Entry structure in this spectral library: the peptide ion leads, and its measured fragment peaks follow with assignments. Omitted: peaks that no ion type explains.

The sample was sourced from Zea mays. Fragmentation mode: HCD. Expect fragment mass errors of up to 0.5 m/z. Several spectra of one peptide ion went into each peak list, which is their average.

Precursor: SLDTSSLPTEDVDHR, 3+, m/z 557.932
173.2 <100> = a(2); 175.2 <23> = y(1); 201.2 <20> = b(2); 312.2 <52> = y(2); 316.2 <7> = b(3);
484.9 <31> = y(8)^2; 486.2 <10> = b(5)-H2O; 516.4 <11> = b(10)^2; 526.3 <10> = y(4); 541.5 <7> = y(9)^2;
641.4 <9> = y(5); 770.4 <11> = y(6); 871.5 <14> = y(7); 950.5 <10> = y(8)-H2O; 951.5 <6> = y(8)-H2O iso1;
968.5 <89> = y(8); 969.5 <28> = y(8) iso1
P(correct): 0.99

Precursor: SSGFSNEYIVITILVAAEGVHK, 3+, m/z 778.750
147.1 <28> = y(1) or a(2); 157.1 <25> = b(2)-H2O; 175.1 <19> = b(2); 214.2 <36> = b(3)-H2O; 232.1 <18> = b(3);
266.2 <23> = y(2)-H2O; 284.2 <54> = y(2); 351.2 <24> = a(4); 440.3 <29> = y(4); 488.5 <17> = y(14)^3;
569.4 <31> = y(5) or y(11)^2; 640.6 <68> = y(6); 641.5 <26> = y(6) iso1; 693.4 <13> = y(7)-H2O; 697.6 <24> = b(13)-H2O^2;
711.5 <95> = y(7); 712.5 <25> = y(7) iso1; 732.3 <21> = y(14)^2; 810.5 <100> = y(8); 811.6 <37> = y(8) iso1;
872.4 <16> = b(8); 923.6 <87> = y(9); 924.6 <36> = y(9) iso1; 968.5 <17> = b(9)-NH3; 985.5 <23> = b(9);
1036.7 <38> = y(10); 1037.7 <19> = y(10) iso1; 1084.5 <22> = b(10); 1137.8 <65> = y(11); 1138.8 <36> = y(11) iso1;
1250.8 <49> = y(12); 1251.8 <28> = y(12) iso1; 1349.9 <42> = y(13); 1350.9 <20> = y(13) iso1
P(correct): 0.99

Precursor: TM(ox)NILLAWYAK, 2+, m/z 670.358
129.1 <64> = y(1)-H2O; 136.0 <51> = imm Y; 147.1 <40> = y(1); 159.0 <39> = imm W; 218.1 <28> = y(2);
249.1 <80> = b(2); 345.2 <21> = b(3)-H2O; 363.2 <58> = b(3); 364.1 <18> = b(3) iso1; 381.2 <53> = y(3);
382.3 <17> = y(3) iso1; 448.3 <27> = a(4); 476.2 <21> = b(4); 567.4 <44> = y(4); 568.3 <17> = y(4) iso1;
638.5 <79> = y(5); 639.4 <22> = y(5) iso1; 661.4 <20> = prec-H2O^2; 751.6 <48> = y(6); 752.5 <19> = y(6) iso1;
864.6 <100> = y(7); 865.6 <38> = y(7) iso1; 977.7 <28> = y(8); 1091.6 <55> = y(9); 1092.7 <26> = y(9) iso1
P(correct): 0.99